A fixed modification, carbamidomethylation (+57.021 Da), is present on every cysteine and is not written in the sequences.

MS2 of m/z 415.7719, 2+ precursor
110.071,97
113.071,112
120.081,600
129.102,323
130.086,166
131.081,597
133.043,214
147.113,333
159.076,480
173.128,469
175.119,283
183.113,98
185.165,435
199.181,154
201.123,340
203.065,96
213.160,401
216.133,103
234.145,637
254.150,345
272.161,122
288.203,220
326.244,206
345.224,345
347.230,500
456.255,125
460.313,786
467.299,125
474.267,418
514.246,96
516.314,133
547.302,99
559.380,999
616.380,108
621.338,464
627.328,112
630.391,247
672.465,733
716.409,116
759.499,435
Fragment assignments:
m/z 147.113: y1+
m/z 234.145: y2+
m/z 347.230: y3+
m/z 460.313: y4+
m/z 559.380: y5+
m/z 672.465: y6+
m/z 759.499: y7+
m/z 159.076: b2+
m/z 272.161: b3+
m/z 129.102: y1-H2O+
m/z 130.086: y1-NH3+
m/z 216.133: y2-H2O+
m/z 254.150: b3-H2O+
m/z 131.081: a2+
m/z 173.128: internal SL-CO
m/z 183.113: internal SL-H2O
m/z 185.165: internal LV-CO
m/z 201.123: internal SL
m/z 213.160: internal LV
m/z 326.244: internal LVL
First choice: ASLVLLSK (99%)
Mods: none
Formula: C38H71N9O11
Intensity explained: 67%
Cleavages seen: 7 of 7
Neutral mass: 829.529 Da
Residues the ladder does not order: none

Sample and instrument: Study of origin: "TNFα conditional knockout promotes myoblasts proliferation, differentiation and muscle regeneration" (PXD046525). The sample material stems from Mus musculus. The sample: material: primary myoblasts; genotype: floxed control (Tnf flox); time: 2 days differentiation; extract: nuclear protein fraction. For digestion, trypsin was used. MS2 spectra: HCD, acquired on Orbitrap Exploris 480.